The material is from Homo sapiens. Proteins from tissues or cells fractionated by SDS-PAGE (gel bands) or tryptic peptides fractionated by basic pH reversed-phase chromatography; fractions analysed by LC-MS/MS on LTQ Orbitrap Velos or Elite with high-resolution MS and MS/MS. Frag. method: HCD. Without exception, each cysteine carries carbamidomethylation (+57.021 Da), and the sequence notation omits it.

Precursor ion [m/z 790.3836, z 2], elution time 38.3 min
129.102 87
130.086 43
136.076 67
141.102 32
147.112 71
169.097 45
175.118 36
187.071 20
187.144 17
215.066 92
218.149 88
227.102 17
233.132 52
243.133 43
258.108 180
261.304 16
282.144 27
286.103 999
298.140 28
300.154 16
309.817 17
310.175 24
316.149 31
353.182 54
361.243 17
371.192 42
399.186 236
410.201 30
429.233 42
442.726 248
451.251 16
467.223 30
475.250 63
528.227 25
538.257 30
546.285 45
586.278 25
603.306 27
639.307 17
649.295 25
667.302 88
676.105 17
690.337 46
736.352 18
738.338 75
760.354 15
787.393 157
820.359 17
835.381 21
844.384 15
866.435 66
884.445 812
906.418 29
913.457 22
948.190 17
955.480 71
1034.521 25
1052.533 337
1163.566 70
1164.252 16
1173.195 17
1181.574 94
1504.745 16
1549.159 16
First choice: (+42.01)-GDAIEPAPPSQGAEAK
Confidence in the match: confident
Chemical formula: C67H106N18O26
Precursor error: +0.1 ppm
Matched intensity: 84%
Precursor neutral mass: 1578.753 Da
Residues whose order the peaks leave open: G1-D2, G12-E14
Matched peaks: 286.103 -> b3; 884.445 -> y9; 1052.533 -> y11; 442.726 -> y9++; 399.186 -> b4; 258.108 -> a3; 787.393 -> y8; 1181.574 -> y12; 215.066 -> b2; 218.149 -> y2; 129.102 -> y1-H2O; 955.480 -> y10; 147.112 -> y1; 1163.566 -> y12-H2O; 866.435 -> y9-H2O; 475.250 -> y5; 353.182 -> int(APPS); 690.337 -> y7; 169.097 -> int(PA); 130.086 -> y1-NH3; 243.133 -> int(IE); 371.192 -> a4; 141.102 -> int(PA-CO); 538.257 -> int(PPSQGA); 410.201 -> int(PPSQ); 467.223 -> int(PPSQG); 298.140 -> int(EPA); 282.144 -> int(PPS); 603.306 -> y6; 1034.521 -> y11-H2O; 586.278 -> y6-NH3; 528.227 -> b5; 187.071 -> a2; 227.102 -> int(EP); 300.154 -> int(DAI)